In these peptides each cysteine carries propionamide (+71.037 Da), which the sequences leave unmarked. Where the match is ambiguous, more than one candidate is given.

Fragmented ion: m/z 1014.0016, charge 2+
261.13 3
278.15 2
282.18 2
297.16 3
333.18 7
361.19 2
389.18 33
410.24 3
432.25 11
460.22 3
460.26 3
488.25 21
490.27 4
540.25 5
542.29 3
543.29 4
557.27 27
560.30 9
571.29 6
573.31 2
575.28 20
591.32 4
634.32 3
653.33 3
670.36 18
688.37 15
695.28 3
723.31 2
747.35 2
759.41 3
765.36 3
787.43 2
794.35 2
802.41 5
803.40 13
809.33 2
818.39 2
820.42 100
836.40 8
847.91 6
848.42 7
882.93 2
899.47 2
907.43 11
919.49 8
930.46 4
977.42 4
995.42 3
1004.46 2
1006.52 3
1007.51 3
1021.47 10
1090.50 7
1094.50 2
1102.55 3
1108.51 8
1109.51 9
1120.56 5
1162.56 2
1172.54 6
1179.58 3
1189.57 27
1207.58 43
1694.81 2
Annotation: y2 +MK 278.15, y5 +EAI 591.32, y7 +EQ 848.42, y10 +TEE 1207.58, b7 820.42, b10 +TEE 1179.58, y2-NH3 261.13, y5-H2O 573.31, y15-H2O++ 882.93, b7-H2O 802.41
Assignment: MIDLSFLTEEEQEAIMK (medium, 65%)
Neutral mass: 2025.989 Da

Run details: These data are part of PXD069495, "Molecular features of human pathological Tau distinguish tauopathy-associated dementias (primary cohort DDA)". Species of origin: Homo sapiens. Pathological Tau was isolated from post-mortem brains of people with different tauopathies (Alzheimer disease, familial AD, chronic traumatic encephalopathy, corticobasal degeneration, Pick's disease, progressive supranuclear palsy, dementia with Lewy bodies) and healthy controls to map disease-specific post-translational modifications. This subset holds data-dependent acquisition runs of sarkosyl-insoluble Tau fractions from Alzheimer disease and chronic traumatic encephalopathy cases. Sample conditions: material: cerebral cortex; clinical group: chronic traumatic encephalopathy; extract: sarkosyl-insoluble fraction. Protein cleavage by trypsin. The instrument was timsTOF Pro.